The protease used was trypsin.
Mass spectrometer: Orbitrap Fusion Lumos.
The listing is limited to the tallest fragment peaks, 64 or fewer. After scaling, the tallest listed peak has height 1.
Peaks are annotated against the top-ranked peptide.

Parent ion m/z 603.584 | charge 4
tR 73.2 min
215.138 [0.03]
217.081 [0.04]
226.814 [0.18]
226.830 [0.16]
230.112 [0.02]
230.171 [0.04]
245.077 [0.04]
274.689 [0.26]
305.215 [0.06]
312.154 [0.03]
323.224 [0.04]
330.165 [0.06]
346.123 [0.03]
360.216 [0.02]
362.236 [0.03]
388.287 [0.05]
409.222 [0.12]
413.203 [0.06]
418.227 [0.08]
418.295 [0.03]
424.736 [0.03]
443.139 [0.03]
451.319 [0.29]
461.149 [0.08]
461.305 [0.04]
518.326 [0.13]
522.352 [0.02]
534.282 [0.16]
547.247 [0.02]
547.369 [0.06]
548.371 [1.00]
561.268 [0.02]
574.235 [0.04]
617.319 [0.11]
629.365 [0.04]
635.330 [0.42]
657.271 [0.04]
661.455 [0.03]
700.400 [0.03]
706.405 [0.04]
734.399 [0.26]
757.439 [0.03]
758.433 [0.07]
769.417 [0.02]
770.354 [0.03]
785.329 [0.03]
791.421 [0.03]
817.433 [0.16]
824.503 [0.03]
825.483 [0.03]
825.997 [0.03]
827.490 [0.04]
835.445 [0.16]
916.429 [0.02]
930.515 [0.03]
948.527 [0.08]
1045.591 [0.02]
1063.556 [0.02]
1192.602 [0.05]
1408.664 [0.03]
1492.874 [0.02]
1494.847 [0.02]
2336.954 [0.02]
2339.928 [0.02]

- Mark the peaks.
  y1 (451.319), y2 (548.371), y2(2+) (274.689), y3 (661.455), b1 (362.236), b3 (534.282), b4 (635.330), b5 (734.399), b6 (835.445), b7 (948.527), b8 (1063.556), b9 (1192.602), b11 (1408.664), b4-18 (617.319), b6-18 (817.433), b7-18 (930.515), a5 (706.405), internal-TL (215.138), internal-DT (217.081), internal-TQ (230.112), internal-N(+0.98)E (245.077), internal-TLN(+0.98)-18 (312.154), internal-TLN(+0.98) (330.165), internal-N(+0.98)ET (346.123), internal-N(+0.98)ETD (461.149), whole tag (305.215)

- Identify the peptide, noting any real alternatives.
  (+304.21)-GGDTVTLN(+0.98)ETDLTQIPK(+304.21)
Confidence: 0.99